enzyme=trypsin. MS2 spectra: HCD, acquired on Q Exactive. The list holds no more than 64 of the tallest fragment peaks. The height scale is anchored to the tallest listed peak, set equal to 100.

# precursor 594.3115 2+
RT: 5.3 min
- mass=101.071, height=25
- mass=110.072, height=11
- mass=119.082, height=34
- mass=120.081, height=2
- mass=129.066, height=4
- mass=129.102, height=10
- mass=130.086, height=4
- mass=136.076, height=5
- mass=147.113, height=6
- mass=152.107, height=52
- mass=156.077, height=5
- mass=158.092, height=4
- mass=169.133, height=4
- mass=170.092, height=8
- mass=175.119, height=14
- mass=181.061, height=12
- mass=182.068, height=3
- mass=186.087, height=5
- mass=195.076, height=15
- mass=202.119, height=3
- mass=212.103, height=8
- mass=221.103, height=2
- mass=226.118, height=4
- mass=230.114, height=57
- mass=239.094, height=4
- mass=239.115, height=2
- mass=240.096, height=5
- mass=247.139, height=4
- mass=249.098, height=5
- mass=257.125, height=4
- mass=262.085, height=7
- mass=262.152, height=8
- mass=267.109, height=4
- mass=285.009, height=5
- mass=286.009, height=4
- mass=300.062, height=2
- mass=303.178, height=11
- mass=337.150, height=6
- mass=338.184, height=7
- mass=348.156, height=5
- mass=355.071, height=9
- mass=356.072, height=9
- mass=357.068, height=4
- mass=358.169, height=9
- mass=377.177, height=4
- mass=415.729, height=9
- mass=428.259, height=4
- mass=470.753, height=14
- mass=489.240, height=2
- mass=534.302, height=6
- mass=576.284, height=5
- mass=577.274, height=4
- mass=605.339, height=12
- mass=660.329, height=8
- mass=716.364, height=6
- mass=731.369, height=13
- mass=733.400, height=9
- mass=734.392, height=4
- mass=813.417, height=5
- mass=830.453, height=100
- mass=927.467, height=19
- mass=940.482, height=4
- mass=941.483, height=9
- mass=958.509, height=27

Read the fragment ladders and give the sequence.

Precursor record: m/z 594.3115 | charge 2+ | neutral mass 1186.608 Da.

y fragments, read from the C-terminus, starting with one water and one proton (19.018):
y1 175.119: +156.101 = R
y2 338.184: +163.065 = Y
y 534.302: +196.118 = tentatively P + V, order unknown
y 605.339: +71.037 = A
y 733.400: +128.061 = Q
y 830.453: +97.053 = P
y 958.509: +128.056 = Q
Step from the final y ion to the whole peptide (MH+): 229.11 = tentatively Q + T, order unknown

Here is the b series, read from the N-terminus and starting from a proton (1.007):
b2 230.114: +229.107 = tentatively Q + T, order unknown
b3 358.169: +128.055 = Q

Combined: [229.107]QPQA[196.118]YR. These steps give only the mass of each gap.

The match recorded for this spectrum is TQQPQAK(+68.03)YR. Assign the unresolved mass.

The gap of 229.107 is TQ, calculated 229.106.
The gap of 196.118 is K(+68.03), calculated 196.121.
Its calculated mass is 1186.609 Da, and the precursor gives 1186.608.

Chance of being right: 99%
Fragment ions:
| m/z | ion |
|---|---|
| 101.07 | imm Q |
| 136.08 | imm Y |
| 158.09 | y1-NH3 |
| 175.12 | y1 |
| 202.12 | a2 |
| 212.10 | b2-H2O |
| 226.12 | int QP |
| 230.11 | b2 |
| 257.13 | int QQ |
| 303.18 | y4++ |
| 338.18 | y2 |
| 358.17 | b3 |
| 415.73 | y6++ |
| 534.30 | y3 |
| 605.34 | y4 |
| 716.36 | y5-NH3 |
| 733.40 | y5 |
| 813.42 | y6-NH3 |
| 830.45 | y6 |
| 941.48 | y7-NH3 |
| 958.51 | y7 |